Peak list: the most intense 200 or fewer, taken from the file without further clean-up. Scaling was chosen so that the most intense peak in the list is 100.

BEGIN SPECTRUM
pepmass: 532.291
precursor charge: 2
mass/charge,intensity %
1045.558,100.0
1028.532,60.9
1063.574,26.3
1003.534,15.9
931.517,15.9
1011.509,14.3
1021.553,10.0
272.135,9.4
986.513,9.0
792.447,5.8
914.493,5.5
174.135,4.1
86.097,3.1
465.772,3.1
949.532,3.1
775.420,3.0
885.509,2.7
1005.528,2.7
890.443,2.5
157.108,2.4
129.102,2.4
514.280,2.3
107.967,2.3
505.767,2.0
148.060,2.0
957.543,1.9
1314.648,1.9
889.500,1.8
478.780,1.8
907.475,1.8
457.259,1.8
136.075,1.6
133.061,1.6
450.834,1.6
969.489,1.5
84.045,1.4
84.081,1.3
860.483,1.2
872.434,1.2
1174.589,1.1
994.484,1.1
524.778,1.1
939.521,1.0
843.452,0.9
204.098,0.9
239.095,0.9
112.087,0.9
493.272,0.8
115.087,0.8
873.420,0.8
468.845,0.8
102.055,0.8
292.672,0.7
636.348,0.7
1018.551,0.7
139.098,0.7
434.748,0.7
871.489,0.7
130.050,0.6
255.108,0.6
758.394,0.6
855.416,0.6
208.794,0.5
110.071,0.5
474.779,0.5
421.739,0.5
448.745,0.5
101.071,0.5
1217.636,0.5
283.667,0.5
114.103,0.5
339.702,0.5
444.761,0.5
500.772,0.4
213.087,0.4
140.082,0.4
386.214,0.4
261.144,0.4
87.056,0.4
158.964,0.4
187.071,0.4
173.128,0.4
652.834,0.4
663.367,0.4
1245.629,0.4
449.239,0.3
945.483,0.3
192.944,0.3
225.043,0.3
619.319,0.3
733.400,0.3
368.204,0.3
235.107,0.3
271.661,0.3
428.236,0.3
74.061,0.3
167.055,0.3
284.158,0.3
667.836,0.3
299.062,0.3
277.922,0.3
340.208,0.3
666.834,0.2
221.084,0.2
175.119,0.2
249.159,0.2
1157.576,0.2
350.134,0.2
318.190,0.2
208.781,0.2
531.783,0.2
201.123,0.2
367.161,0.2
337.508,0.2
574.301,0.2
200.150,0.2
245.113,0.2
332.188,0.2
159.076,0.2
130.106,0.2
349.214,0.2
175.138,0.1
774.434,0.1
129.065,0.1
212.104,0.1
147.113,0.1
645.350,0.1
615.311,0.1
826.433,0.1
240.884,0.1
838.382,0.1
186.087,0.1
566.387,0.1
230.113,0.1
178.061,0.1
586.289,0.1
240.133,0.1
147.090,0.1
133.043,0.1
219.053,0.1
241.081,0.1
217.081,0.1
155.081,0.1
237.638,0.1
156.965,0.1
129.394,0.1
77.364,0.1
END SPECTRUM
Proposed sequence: RDRRIYAN
Reliability: 0.99
PTMs: none; Elemental formula: C44H74N18O13; Bond coverage: 7 of 7; Organism: Homo sapiens; Residues whose order the peaks leave open: none
Explained peaks: 133.061 y1, 204.098 y2, 367.161 y3, 636.348 y5, 792.447 y6, 907.475 y7, 272.135 b2, 428.236 b3, 292.672 b4²⁺, 349.214 b5²⁺, 860.483 b6, 931.517 b7, 186.087 y2-H2O, 187.071 y2-NH3, 350.134 y3-NH3, 619.319 y5-NH3, 775.420 y6-NH3, 890.443 y7-NH3, 255.108 b2-NH3, 283.667 b4-H2O²⁺, 284.158 b4-NH3²⁺, 340.208 b5-H2O²⁺, 843.452 b6-NH3, 421.739 b6-H2O²⁺, 914.493 b7-NH3, 457.259 b7-H2O²⁺, 1063.574 parent, 86.097 imm. L/I, 87.056 imm. N, 112.087 imm. R-NH3, 136.075 imm. Y

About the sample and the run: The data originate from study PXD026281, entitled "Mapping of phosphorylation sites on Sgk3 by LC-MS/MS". Taxon: Homo sapiens. The sample: strain: HEK 293T cells (expression host); material: purified recombinant Sgk3 protein; extract: GluC digest. The digesting enzyme was Glu-C. Spectra from Q Exactive. Processing: isotope clusters collapsed and converted to charge 1; other peaks left as measured.